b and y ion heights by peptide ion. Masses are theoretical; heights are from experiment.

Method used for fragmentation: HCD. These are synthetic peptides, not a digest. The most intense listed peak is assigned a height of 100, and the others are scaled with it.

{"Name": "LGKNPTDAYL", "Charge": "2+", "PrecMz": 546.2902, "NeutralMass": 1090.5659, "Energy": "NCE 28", "peak_list": [[132.102, 55, "y1"], [171.113, 8, "b2"], [295.165, 86, "y2"], [299.208, 7, "b3"], [306.179, 1, "b6++"], [363.693, 10, "b7++"], [366.202, 4, "y3"], [399.211, 45, "b8++"], [413.251, 25, "b4"], [480.743, 34, "b9++"], [489.748, 1, "y9++"], [510.303, 2, "b5"], [582.277, 1, "y5"], [611.351, 7, "b6"], [679.330, 11, "y6"], [726.378, 14, "b7"], [793.373, 2, "y7"], [797.415, 100, "b8"], [921.468, 6, "y8"], [960.479, 37, "b9"], [978.489, 18, "y9"]]}

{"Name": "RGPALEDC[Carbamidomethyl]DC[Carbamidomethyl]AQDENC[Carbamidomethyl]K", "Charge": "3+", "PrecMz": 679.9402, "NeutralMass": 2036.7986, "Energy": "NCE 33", "peak_list": [[147.113, 17, "y1"], [214.130, 7, "b2"], [248.156, 4, "b5++"], [307.143, 42, "y2"], [312.677, 11, "b6++"], [370.190, 11, "b7++"], [382.220, 54, "b4"], [421.186, 36, "y3"], [432.679, 4, "y7++"], [450.206, 5, "b8++"], [495.304, 100, "b5"], [507.719, 13, "b9++"], [512.695, 9, "y8++"], [550.229, 33, "y4"], [587.734, 6, "b10++"], [624.346, 82, "b6"], [665.256, 90, "y5"], [739.373, 87, "b7"], [793.315, 67, "y6"], [864.352, 73, "y7"], [899.404, 23, "b8"], [1014.431, 75, "b9"], [1024.382, 28, "y8"], [1139.409, 18, "y9"], [1174.462, 16, "b10"], [1245.499, 18, "b11"], [1373.557, 3, "b12"], [1414.467, 5, "y11"]]}

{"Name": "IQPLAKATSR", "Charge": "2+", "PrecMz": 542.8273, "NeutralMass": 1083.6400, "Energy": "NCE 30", "peak_list": [[175.119, 3, "y1"], [242.150, 29, "b2"], [317.188, 1, "y6++"], [363.199, 2, "y3"], [373.730, 3, "y7++"], [422.256, 97, "y8++"], [434.236, 4, "y4"], [486.285, 3, "y9++"], [562.331, 4, "y5"], [633.368, 12, "y6"], [746.452, 4, "y7"], [843.505, 100, "y8"]]}

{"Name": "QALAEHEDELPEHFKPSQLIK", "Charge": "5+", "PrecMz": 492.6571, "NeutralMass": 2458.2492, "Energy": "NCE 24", "peak_list": [[147.113, 13, "y1"], [200.103, 6, "b2"], [260.197, 4, "y2"], [313.187, 2, "b3"], [325.666, 1, "b6++"], [343.216, 5, "y6++"], [366.554, 12, "y9+++"], [373.281, 3, "y3"], [407.263, 2, "y7++"], [441.919, 53, "y11+++"], [479.614, 20, "y12+++"], [480.797, 9, "y8++"], [501.340, 3, "y4"], [512.223, 4, "b9++"], [522.628, 2, "y13+++"], [549.327, 30, "y9++"], [560.970, 4, "y14+++"], [568.765, 2, "b10++"], [588.372, 2, "y5"], [603.984, 3, "y15+++"], [613.848, 8, "y10++"], [649.671, 16, "y16+++"], [650.326, 11, "b6"], [662.375, 100, "y11++"], [685.424, 11, "y6"], [692.685, 10, "y17+++"], [716.364, 51, "y18+++"], [718.917, 6, "y12++"], [754.058, 7, "y19+++"], [783.438, 3, "y13++"], [813.519, 2, "y7"], [840.951, 2, "y14++"], [905.473, 3, "y15++"]]}

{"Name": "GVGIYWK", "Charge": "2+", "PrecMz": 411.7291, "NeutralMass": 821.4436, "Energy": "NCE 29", "peak_list": [[147.113, 21, "y1"], [157.097, 38, "b2"], [214.119, 7, "b3"], [333.192, 60, "y2"], [496.255, 47, "y3"], [609.340, 6, "y4"], [666.361, 100, "y5"], [676.345, 1, "b6"]]}

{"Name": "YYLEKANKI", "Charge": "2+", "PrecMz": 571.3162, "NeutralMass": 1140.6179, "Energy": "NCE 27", "peak_list": [[132.102, 3, "y1"], [260.197, 7, "y2"], [287.190, 1, "y5++"], [327.134, 63, "b2"], [351.711, 2, "y6++"], [374.240, 4, "y3"], [408.253, 21, "y7++"], [440.218, 10, "b3"], [445.277, 9, "y4"], [489.785, 28, "y8++"], [505.769, 11, "b8++"], [569.261, 5, "b4"], [573.372, 20, "y5"], [697.356, 2, "b5"], [702.414, 38, "y6"], [768.393, 4, "b6"], [815.499, 100, "y7"], [882.436, 8, "b7"], [978.562, 17, "y8"], [1010.531, 4, "b8"]]}

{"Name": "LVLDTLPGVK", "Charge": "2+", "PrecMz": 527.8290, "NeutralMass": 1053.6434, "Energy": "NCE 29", "peak_list": [[147.113, 1, "y1"], [213.160, 40, "b2"], [303.203, 1, "y3"], [326.244, 2, "b3"], [400.255, 29, "y4"], [421.753, 2, "y8++"], [441.271, 1, "b4"], [471.287, 1, "y9++"], [513.340, 4, "y5"], [542.318, 1, "b5"], [614.387, 15, "y6"], [655.403, 1, "b6"], [729.414, 30, "y7"], [842.498, 100, "y8"], [941.567, 7, "y9"]]}

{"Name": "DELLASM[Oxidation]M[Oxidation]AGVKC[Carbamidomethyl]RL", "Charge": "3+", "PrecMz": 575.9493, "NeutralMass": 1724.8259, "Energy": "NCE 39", "peak_list": [[132.102, 18, "y1"], [245.077, 100, "b2"], [288.203, 4, "y2"], [358.161, 18, "b3"], [366.713, 2, "y6++"], [402.231, 4, "y7++"], [448.234, 13, "y3"], [475.749, 5, "y8++"], [549.267, 4, "y9++"], [576.329, 31, "y4"], [592.783, 6, "y10++"], [628.301, 9, "y11++"], [675.397, 6, "y5"], [684.843, 2, "y12++"], [732.419, 32, "y6"], [803.456, 28, "y7"], [950.491, 6, "y8"]]}

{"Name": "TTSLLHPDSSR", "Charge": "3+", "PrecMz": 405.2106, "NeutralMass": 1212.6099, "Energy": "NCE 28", "peak_list": [[175.119, 6, "y1"], [203.103, 13, "b2"], [281.135, 24, "y5++"], [349.183, 23, "y3"], [349.664, 33, "y6++"], [406.206, 13, "y7++"], [462.749, 9, "y8++"], [464.210, 7, "y4"], [506.265, 65, "y9++"], [556.788, 20, "y10++"], [561.263, 100, "y5"], [698.322, 25, "y6"], [811.406, 11, "y7"]]}

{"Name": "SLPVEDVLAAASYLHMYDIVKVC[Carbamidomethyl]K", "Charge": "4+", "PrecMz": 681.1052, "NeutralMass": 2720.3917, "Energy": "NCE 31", "peak_list": [[136.075, 85, "imm. Y"], [147.113, 38, "y1"], [201.123, 100, "b2"], [298.176, 12, "b3"], [307.143, 65, "y2"], [317.191, 6, "y5++"], [373.733, 11, "y6++"], [406.212, 40, "y3"], [469.249, 6, "y11+++"], [534.307, 36, "y4"], [552.614, 13, "y13+++"], [576.293, 19, "y14+++"], [578.299, 15, "y9++"], [599.972, 9, "y15+++"], [623.651, 13, "y16+++"], [633.375, 17, "y5"], [641.314, 9, "b6"], [646.828, 52, "y10++"], [661.346, 7, "y17+++"], [694.369, 10, "y18+++"], [703.370, 28, "y11++"], [746.459, 13, "y6"], [784.902, 24, "y12++"], [828.418, 63, "y13++"], [841.099, 15, "y22+++"], [861.486, 23, "y7"], [863.936, 57, "y14++"], [899.455, 98, "y15++"], [934.974, 83, "y16++"], [991.516, 42, "y17++"], [1024.550, 21, "y8"], [1041.050, 9, "y18++"], [1098.563, 8, "y19++"], [1155.590, 18, "y9"], [1163.084, 15, "y20++"], [1292.649, 16, "y10"], [1405.733, 10, "y11"]]}

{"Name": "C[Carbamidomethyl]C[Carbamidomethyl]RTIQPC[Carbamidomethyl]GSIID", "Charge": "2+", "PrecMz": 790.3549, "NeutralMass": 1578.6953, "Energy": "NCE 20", "peak_list": [[247.129, 14, "y2"], [538.725, 2, "b8++"], [567.236, 6, "b9++"], [578.217, 2, "b4"], [610.752, 34, "b10++"], [667.294, 56, "b11++"], [691.301, 16, "b5"], [710.340, 6, "y12++"], [723.836, 58, "b12++"], [761.350, 72, "y7"], [819.360, 100, "b6"], [889.408, 8, "y8"], [916.413, 3, "b7"], [1076.443, 7, "b8"], [1103.540, 2, "y10"], [1133.465, 2, "b9"], [1220.497, 7, "b10"], [1333.581, 16, "b11"]]}

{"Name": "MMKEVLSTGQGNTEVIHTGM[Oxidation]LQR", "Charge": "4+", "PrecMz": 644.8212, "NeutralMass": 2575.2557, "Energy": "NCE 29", "peak_list": [[175.119, 6, "y1"], [391.183, 8, "b3"], [429.716, 19, "y7++"], [486.258, 9, "y8++"], [489.243, 7, "b9++"], [520.226, 10, "b4"], [535.792, 7, "y9++"], [581.783, 6, "b11++"], [600.314, 20, "y10++"], [619.294, 33, "b5"], [619.306, 33, "b17+++"], [620.318, 29, "y5"], [650.838, 23, "y11++"], [707.859, 25, "y12++"], [721.366, 29, "y6"], [732.378, 37, "b6"], [736.370, 100, "y13++"], [772.065, 8, "y21+++"], [819.410, 19, "b7"], [828.910, 43, "y15++"], [858.425, 35, "y7"], [859.926, 9, "b16++"], [879.434, 12, "y16++"], [920.458, 6, "b8"], [922.950, 16, "y17++"], [971.509, 21, "y8"], [977.479, 6, "b9"]]}

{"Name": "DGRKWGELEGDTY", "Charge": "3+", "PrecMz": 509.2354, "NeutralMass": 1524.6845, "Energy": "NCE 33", "peak_list": [[173.056, 3, "b2"], [182.081, 100, "y1"], [283.129, 12, "y2"], [322.169, 1, "b5++"], [329.157, 5, "b3"], [350.680, 1, "b6++"], [415.201, 7, "b7++"], [471.743, 12, "b8++"], [536.265, 11, "b9++"], [564.775, 15, "b10++"], [599.275, 2, "y10++"], [622.289, 41, "b11++"], [643.331, 3, "b5"], [672.813, 6, "b12++"], [700.353, 2, "b6"], [829.395, 5, "b7"], [942.479, 2, "b8"], [1071.522, 1, "b9"], [1128.543, 1, "b10"]]}